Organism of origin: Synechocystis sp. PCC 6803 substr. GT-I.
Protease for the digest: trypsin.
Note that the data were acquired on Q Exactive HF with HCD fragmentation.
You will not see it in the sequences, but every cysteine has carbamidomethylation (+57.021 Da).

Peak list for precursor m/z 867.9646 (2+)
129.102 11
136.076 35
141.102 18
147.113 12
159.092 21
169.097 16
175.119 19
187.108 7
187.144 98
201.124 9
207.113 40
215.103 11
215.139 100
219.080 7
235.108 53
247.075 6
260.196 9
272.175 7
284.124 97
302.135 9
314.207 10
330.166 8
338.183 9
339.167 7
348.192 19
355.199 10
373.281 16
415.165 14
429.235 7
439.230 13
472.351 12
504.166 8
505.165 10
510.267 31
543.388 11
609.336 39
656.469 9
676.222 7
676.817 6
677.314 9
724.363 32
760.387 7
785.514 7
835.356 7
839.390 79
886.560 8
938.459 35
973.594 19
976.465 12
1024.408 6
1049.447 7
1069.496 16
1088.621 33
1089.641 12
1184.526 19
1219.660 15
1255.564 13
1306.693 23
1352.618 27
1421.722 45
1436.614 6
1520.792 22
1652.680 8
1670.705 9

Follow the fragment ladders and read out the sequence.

The 2+ precursor at m/z 867.9646 corresponds to a neutral mass of 1733.915 Da.

y fragments, read from the C-terminus, starting with one water and one proton (19.018):
y1 147.113: +128.095 = K
y2 260.196: +113.083 = L/I
y3 373.281: +113.085 = L/I
y4 472.351: +99.070 = V
y5 543.388: +71.037 = A
y6 656.469: +113.081 = L/I
y7 785.514: +129.045 = E
y8 886.560: +101.046 = T
y9 973.594: +87.034 = S
y10 1088.621: +115.027 = D
y11 1219.660: +131.039 = M
y12 1306.693: +87.033 = S
y13 1421.722: +115.029 = D
y14 1520.792: +99.070 = V
From the last y ion to the intact peptide (MH+): 214.13 = a gap consistent with L/I + T

The b ladder begins at 1.007 (a proton) and is read from the N-terminus:
b2 215.139: +214.132 = a gap consistent with L/I + T
b3 314.207: +99.068 = V
b4 429.235: +115.028 = D

The steps fix {214.132}VDSMDSTELAVLLK, where a mass stands for residues that they leave open. Each L may be isoleucine.

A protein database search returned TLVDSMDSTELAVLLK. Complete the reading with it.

214.132 = TL (calculated 214.132)
Whole peptide: calculated 1733.912 Da, measured 1733.915.

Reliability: 99%
Identified fragments: y1+ at 147.113 | y2+ at 260.196 | y3+ at 373.281 | y4+ at 472.351 | y5+ at 543.388 | y6+ at 656.469 | y7+ at 785.514 | y8+ at 886.560 | y9+ at 973.594 | y10+ at 1088.621 | y11+ at 1219.660 | y12+ at 1306.693 | y13+ at 1421.722 | y14+ at 1520.792 | b2+ at 215.139 | b3+ at 314.207 | b4+ at 429.235 | y1-H2O+ at 129.102 | a2+ at 187.144 | int VDS-H2O at 284.124 | int VDS at 302.135